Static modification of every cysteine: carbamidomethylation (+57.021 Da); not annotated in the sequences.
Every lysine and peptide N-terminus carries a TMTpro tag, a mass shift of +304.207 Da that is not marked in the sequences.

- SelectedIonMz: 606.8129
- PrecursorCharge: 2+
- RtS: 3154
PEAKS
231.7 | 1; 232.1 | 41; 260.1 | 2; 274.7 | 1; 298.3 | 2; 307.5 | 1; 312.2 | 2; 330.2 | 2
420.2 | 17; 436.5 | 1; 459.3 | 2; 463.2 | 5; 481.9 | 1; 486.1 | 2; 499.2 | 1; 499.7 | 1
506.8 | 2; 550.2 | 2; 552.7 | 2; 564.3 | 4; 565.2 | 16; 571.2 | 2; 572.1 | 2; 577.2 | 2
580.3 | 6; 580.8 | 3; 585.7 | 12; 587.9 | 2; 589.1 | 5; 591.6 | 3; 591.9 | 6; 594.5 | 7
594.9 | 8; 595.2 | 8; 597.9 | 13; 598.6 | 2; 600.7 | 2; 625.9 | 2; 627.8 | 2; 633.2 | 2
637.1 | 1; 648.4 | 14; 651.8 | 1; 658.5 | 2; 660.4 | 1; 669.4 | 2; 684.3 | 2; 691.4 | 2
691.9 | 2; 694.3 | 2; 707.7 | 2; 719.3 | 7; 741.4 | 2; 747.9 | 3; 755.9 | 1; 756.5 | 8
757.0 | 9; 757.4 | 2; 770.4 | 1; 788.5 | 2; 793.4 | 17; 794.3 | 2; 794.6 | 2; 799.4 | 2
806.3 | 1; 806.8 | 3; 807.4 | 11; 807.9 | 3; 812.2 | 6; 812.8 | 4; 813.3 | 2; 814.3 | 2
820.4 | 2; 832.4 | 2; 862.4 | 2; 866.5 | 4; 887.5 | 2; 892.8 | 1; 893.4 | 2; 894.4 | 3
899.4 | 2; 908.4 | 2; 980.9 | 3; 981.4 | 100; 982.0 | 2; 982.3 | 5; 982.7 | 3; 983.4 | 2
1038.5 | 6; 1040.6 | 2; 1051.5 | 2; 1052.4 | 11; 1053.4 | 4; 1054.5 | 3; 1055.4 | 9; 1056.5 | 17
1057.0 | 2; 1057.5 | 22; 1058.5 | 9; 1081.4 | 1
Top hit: DVEAFDGR
Certainty: 0.99
Molecular formula: C46[13C]7H82N12[15N]2O18
Monoisotopic mass: 1211.6107 Da
Matched intensity: 44%
Bonds covered: 6 of 7
Observed mass: 1211.611 Da
Stretches of unproven order: V2-E3
Explained peaks: y2 = 232.1, b1 = 420.2, y5 = 565.2, precursor-H2O++ = 597.9, b3 = 648.4, b4 = 719.3, y7 = 793.4, y7 iso1 = 794.3, b5 = 866.5, b6 = 981.4, b7 = 1038.5

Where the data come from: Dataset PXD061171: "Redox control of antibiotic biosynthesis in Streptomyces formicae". Sample source (organism): Streptomyces formicae. Conditions of this sample: material: whole-cell biomass; medium: SFM agar; time: 5 days growth. The sample was digested using trypsin. How were the spectra acquired? On Orbitrap Eclipse, using CID. Fragment m/z values are accurate only to about 0.5.